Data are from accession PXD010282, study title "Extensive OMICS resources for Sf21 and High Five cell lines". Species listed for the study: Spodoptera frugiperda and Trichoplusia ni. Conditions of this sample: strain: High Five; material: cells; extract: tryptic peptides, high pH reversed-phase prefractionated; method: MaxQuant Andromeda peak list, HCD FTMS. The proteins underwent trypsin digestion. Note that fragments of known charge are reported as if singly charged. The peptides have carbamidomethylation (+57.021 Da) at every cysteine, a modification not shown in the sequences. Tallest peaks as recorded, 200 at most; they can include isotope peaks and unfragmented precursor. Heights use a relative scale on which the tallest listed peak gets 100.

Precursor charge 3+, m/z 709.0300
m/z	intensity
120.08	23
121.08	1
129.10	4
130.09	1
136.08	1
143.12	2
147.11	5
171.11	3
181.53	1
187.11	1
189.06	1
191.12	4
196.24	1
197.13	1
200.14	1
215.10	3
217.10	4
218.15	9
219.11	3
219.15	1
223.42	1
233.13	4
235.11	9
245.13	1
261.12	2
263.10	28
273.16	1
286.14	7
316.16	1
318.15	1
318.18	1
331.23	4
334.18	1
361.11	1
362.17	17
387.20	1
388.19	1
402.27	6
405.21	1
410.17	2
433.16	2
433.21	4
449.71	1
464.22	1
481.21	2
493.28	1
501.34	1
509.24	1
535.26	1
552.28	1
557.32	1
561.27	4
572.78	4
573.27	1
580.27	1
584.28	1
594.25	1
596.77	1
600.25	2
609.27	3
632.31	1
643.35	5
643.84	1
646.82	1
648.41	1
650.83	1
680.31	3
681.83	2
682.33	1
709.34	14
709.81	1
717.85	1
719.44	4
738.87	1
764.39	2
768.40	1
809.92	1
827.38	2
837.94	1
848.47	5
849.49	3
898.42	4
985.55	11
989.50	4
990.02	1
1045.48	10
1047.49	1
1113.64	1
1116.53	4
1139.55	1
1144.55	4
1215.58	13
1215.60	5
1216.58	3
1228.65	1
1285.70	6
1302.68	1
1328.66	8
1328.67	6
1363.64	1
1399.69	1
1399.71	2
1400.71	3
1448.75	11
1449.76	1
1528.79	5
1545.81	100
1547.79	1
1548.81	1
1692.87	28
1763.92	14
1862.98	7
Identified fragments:
120.08 immonium F
121.08 immonium F 13C
129.10 y1-H2O
130.09 y1-NH3
136.08 immonium Y
143.12 int(VA-CO)
147.11 y1
171.11 int(VA)
187.11 int(DV-CO)
191.12 int(AF-CO)
200.14 y2-H2O
215.10 int(DV)
218.15 y2
219.11 int(AF)
219.15 y2 13C
233.13 int(PY-CO)
235.11 a2
245.13 int(FP)
261.12 int(PY)
263.10 b2
286.14 int(DVA)
316.16 int(AFP)
318.15 int(PYG)
318.18 int(VAF)
331.23 y3
334.18 a3
362.17 b3
402.27 y4
405.21 a4
433.21 b4
464.22 int(YGDK)
493.28 y9++
501.34 y5
552.28 a5
557.32 y10++
561.27 int(PYGDK)
580.27 b5
643.35 y12++
648.41 y6
719.44 y7
764.39 y14-H2O++
837.94 y15-H2O++
985.55 y9
989.50 y18++
1113.64 y10
1285.70 y12
1448.75 y13
1449.76 y13 13C
1528.79 y14-NH3
1545.81 y14
1692.87 y15
1763.92 y16
1862.98 y17
Leading candidate: FDVAFPYGDKHEAFVALAK
P(correct): 0.99
Modified residues: none
Chemical formula: C102H145N23O27
Precursor error: +0.1 ppm
Share of listed intensity explained: 72%
Backbone bonds with an ion: 16 of 18
Measured neutral mass: 2124.068 Da